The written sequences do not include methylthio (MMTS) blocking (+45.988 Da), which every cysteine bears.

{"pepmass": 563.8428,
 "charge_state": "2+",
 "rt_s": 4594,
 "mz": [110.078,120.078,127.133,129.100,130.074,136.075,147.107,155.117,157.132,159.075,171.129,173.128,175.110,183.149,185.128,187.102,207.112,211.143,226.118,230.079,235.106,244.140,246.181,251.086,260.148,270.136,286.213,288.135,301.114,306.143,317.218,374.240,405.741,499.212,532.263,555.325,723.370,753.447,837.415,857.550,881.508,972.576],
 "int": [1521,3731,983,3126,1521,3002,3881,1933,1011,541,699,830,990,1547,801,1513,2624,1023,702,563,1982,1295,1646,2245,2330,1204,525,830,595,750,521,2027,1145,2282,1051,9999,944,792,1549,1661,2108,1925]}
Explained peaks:
precursor-NH3++	555.325
b9	881.508
y4	374.240
b1	155.117
y10	972.576
y9	857.550
y2	246.181
b8++	405.741
b7	753.447
y3	317.218
Leading candidate: (+26)-KDASVIIGAVK
Match confidence: very likely, 90%
Alternative assignments: none close
Mods: an acetaldehyde adduct on the N-terminus | Monoisotopic mass: 1125.6758 Da | Intensity explained: 33% | Bond coverage: 5 of 10 | Neutral mass: 1125.671 Da | Order taken from the database: A3-I7, V10-K11

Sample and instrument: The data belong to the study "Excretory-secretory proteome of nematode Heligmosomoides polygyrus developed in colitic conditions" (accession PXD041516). The biological source of the sample is Heligmosomoides polygyrus bakeri. Proteolysis: trypsin. Note that the instrument was LTQ Orbitrap Elite.